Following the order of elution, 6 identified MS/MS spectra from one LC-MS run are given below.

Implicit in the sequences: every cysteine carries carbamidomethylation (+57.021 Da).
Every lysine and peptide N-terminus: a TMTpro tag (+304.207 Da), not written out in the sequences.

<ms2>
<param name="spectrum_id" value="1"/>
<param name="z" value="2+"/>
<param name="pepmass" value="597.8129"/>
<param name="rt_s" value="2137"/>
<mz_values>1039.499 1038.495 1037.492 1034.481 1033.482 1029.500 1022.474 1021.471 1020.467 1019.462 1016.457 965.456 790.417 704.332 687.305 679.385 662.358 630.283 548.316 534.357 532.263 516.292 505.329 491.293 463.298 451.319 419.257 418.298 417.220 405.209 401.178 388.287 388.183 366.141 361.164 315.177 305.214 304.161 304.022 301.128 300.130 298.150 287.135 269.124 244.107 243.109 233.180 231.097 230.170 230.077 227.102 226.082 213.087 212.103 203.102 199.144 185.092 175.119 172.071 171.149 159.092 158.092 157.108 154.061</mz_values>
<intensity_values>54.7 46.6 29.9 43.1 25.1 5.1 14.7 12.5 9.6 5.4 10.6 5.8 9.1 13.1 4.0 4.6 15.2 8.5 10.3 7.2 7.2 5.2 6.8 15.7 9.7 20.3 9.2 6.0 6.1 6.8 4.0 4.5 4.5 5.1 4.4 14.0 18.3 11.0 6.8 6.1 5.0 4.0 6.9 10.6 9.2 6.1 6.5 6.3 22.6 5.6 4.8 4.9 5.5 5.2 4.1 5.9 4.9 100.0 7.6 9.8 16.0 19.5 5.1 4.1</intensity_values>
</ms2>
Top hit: WGNQTER (99%)
Cleavages seen: 6 of 6; Neutral mass: 1193.611 Da; Residues whose order the peaks leave open: none
Ions assigned:
175.119  y1
158.092  y1-NH3
305.214  whole tag
159.092  Imm-W
491.293  b1
662.358  b3
704.332  y6
304.161  y2
548.316  b2
463.298  a1
790.417  b4
630.283  y5-NH3
287.135  y2-NH3
405.209  y3
157.108  y1-H2O
300.130  internal GNQ
388.183  y3-NH3
401.178  internal GNQT
687.305  y6-NH3

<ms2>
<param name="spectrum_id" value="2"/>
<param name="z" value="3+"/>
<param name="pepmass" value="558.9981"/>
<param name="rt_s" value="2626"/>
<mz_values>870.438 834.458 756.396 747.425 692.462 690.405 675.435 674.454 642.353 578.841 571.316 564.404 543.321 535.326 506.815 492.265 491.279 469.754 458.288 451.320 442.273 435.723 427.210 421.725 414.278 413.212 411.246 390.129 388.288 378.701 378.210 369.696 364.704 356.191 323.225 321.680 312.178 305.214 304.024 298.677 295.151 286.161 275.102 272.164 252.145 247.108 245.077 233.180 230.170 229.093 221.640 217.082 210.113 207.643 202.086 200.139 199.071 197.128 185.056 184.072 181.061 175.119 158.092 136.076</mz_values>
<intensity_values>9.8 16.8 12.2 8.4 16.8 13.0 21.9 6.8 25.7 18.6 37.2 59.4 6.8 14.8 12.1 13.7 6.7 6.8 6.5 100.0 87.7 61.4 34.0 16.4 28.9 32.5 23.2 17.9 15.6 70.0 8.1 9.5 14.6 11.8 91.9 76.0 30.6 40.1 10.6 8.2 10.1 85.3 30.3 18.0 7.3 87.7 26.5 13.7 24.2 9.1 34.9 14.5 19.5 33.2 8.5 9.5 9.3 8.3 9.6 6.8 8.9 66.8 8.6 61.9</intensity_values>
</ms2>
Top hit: HEANNLQLK (99%)
Cleavages seen: 8 of 8; From protein: Stress-induced-phosphoprotein 1 (Stip1, O35814); Protein's organism: Rattus norvegicus; Neutral mass: 1673.972 Da; Residues whose order the peaks leave open: none
Ions assigned:
451.320  y1
442.273  b1
286.161  b2 2+
321.680  b3 2+
378.701  b4 2+
435.723  b5 2+
564.404  y2
305.214  whole tag
571.316  b2
221.640  b1 2+
427.210  b5-NH3 2+
413.212  internal ANNL
414.278  a1
642.353  b3
675.435  y3-NH3
692.462  y3
492.265  b6 2+
756.396  b4
356.191  internal NLQ
870.438  b5
369.696  b4-H2O 2+
229.093  internal NN
543.321  a2
674.454  y3-H2O

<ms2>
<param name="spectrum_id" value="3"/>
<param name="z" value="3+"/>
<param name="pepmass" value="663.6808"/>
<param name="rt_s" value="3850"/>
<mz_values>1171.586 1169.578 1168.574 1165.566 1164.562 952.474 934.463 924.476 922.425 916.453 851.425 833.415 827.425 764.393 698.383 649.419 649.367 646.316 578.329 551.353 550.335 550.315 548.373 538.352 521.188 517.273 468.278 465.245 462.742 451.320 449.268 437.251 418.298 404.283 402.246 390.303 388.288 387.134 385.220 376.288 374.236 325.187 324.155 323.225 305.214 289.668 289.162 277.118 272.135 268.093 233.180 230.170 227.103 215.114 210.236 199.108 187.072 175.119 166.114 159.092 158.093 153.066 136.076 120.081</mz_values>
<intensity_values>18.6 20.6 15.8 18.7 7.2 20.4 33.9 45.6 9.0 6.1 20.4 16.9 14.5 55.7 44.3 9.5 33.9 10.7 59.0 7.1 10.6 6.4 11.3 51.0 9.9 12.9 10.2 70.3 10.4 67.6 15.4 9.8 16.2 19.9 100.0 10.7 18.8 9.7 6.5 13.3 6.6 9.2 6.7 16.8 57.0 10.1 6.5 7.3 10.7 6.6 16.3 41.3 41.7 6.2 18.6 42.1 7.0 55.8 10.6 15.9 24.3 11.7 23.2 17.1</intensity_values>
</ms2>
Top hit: CLADSTLPECSK (99%)
Cleavages seen: 11 of 11; From protein: Afamin (Afm, P36953); Protein's organism: Rattus norvegicus; Neutral mass: 1988.021 Da; Residues whose order the peaks leave open: none
Ions assigned:
465.245  b1
451.320  y1
578.329  b2
305.214  whole tag
764.393  b4
538.352  y2
924.476  y5
698.383  y3
934.463  b6-H2O
649.367  b3
851.425  b5
952.474  b6
833.415  b5-H2O
827.425  y4
550.335  a2
462.742  y5 2+
437.251  a1
387.134  internal PEC

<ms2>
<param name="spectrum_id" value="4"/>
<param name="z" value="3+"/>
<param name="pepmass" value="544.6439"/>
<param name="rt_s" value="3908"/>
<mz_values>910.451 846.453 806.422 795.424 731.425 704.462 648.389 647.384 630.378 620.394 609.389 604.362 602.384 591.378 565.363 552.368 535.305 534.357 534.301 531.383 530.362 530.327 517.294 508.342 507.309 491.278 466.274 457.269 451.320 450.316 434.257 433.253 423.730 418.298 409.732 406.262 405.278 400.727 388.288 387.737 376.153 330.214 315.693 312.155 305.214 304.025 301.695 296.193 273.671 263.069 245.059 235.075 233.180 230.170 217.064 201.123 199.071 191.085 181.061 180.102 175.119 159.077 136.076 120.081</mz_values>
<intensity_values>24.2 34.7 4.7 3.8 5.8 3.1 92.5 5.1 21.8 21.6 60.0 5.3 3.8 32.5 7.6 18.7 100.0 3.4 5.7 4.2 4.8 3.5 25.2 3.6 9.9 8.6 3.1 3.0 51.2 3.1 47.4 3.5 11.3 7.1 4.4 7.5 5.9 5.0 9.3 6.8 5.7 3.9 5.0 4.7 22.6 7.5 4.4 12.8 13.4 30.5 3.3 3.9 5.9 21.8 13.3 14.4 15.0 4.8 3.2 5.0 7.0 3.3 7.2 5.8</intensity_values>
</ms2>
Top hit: ETLM[Oxidation]DLGTK (99%)
Cleavages seen: 8 of 8; From protein: Carbamoyl-phosphate synthase [ammonia], mitochondrial (Cps1, P07756); Protein's organism: Rattus norvegicus; Neutral mass: 1630.910 Da; Residues whose order the peaks leave open: none
Ions assigned:
535.305  b2
648.389  b3
609.389  y3
451.320  y1
434.257  b1
846.453  b5-CH4SO
591.378  y3-H2O
263.069  internal M[Oxidation]D
517.294  b2-H2O
910.451  b5
305.214  whole tag
630.378  b3-H2O
620.394  a3
552.368  y2
296.193  y3-H2O 2+
507.309  a2
406.262  a1
731.425  b4-CH4SO
376.153  internal LM[Oxidation]D
235.075  internal M[Oxidation]D-CO
795.424  b4
534.357  y2-H2O
159.077  internal GT
704.462  y4-H2O

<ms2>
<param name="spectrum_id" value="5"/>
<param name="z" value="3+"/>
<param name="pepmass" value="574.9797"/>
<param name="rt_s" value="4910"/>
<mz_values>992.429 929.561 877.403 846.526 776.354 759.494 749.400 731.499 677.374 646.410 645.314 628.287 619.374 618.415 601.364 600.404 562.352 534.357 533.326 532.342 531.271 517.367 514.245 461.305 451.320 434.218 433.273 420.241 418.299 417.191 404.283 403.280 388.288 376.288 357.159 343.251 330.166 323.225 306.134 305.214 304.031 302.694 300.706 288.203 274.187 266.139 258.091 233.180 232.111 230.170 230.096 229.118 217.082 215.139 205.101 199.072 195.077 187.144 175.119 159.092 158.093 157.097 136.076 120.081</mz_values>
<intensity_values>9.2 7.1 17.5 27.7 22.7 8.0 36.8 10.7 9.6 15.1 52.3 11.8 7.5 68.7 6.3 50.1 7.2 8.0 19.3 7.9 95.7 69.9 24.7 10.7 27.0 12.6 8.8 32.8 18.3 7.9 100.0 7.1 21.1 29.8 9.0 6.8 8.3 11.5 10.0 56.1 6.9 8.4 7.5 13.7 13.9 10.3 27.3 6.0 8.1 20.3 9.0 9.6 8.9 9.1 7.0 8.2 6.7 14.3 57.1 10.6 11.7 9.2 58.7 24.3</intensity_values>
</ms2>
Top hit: VLTLDTMNPCVR (99%)
Cleavages seen: 11 of 11; From protein: Alanine aminotransferase 1 (Gpt, P25409); Protein's organism: Rattus norvegicus; Neutral mass: 1721.917 Da; Residues whose order the peaks leave open: none
Ions assigned:
404.283  b1
531.271  y4
517.367  b2
618.415  b3
175.119  y1
305.214  whole tag
645.314  y5
600.404  b3-H2O
376.288  a1
846.526  b5
258.091  internal PC
514.245  y4-NH3
776.354  y6
877.403  y7
187.144  internal LT-CO
274.187  y2
434.218  y3
628.287  y5-NH3
158.093  y1-NH3
731.499  b4
266.139  y4 2+
229.118  internal LD
992.429  y8
215.139  internal LT
230.096  internal PC-CO
357.159  internal PCV
217.082  internal DT
330.166  internal TLD
199.072  internal DT-H2O
417.191  y3-NH3
929.561  b6-H2O

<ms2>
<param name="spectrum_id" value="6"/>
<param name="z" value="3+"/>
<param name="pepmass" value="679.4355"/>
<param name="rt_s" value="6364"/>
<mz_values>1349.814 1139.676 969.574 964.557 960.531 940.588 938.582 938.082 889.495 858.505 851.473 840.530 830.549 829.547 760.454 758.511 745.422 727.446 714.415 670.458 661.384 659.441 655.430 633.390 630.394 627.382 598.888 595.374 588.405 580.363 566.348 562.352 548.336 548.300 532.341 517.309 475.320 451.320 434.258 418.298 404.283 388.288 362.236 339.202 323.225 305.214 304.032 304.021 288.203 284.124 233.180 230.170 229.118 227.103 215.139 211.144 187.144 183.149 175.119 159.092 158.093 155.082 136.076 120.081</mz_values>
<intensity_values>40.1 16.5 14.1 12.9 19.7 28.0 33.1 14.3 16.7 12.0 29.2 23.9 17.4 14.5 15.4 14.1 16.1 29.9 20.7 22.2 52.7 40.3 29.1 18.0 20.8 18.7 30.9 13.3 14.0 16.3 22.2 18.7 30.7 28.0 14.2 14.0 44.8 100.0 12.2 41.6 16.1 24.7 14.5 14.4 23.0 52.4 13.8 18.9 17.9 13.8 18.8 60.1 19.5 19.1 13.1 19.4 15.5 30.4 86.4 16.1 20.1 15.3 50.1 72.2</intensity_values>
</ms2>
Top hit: ILRPLGIELPLQTLR (99%)
Cleavages seen: 10 of 14; From protein: Pipecolic acid and sarcosine oxidase (Pipox, F7EUG0); Protein's organism: Rattus norvegicus; Neutral mass: 2035.285 Da; Residues whose order the peaks leave open: L2-R3, P4-L5, G6-I7, Q12-T13
Ions assigned:
175.119  y1
305.214  whole tag
418.298  b1
1349.814  y12
598.888  b8 2+
727.446  y6
655.430  b9 2+
840.530  y7
670.458  b3-NH3
630.394  y5
158.093  y1-NH3
288.203  y2
1139.676  y10
339.202  internal PLQ
969.574  y8
517.309  y4

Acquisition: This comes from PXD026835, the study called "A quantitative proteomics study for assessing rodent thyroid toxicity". Sample origin: Rattus norvegicus. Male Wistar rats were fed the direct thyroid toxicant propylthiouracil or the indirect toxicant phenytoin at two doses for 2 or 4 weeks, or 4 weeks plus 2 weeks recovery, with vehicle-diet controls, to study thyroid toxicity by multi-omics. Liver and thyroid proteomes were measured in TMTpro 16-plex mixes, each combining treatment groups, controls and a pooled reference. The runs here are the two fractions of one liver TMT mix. Recorded for this sample: strain: Wistar (RjHan:WI), male; material: liver; fraction: 2. Digestion enzyme: trypsin. Instrument and fragmentation method: Q Exactive HF, HCD.